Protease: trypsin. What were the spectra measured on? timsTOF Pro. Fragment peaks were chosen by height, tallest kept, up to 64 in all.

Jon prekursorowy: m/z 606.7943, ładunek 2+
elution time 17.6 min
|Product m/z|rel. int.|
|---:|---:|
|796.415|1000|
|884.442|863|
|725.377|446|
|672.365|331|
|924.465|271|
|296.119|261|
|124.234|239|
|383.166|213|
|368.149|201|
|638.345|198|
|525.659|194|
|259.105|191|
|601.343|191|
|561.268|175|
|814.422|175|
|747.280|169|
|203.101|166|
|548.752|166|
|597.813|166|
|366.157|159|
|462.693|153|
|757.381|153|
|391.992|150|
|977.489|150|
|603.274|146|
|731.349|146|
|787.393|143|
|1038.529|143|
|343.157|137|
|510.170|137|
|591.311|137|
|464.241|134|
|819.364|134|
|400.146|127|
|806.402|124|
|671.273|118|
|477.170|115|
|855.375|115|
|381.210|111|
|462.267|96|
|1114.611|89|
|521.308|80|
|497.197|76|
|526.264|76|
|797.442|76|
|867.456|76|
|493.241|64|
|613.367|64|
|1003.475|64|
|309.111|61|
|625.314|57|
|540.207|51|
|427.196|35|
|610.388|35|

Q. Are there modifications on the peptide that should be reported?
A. No modifications to list.

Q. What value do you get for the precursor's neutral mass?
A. 1211.574 Da, from (m/z − 1.00728) × 2.

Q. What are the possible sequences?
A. SSNGAASGTVSFK (confident, 99%)

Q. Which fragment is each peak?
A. 796.42 (y8); 725.38 (y7); 924.47 (y10); 638.35 (y6); 400.15 (b5-NH3); 381.21 (y3); 462.27 (y4-H2O); 867.46 (y9)

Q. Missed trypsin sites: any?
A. No missed sites.

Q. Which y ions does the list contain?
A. y3, y6, y7, y8, y9 and y10.

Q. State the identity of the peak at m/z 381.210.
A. That peak, m/z 381.210, is y3: the last 3 residues (SFK), charge 1+.

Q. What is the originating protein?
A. Alpha-2-macroglobulin-like isoform X1 (LOC113058412, A0A6P6LBY7, Carassius auratus), residues 519 to 531 (shared; other genes: 14).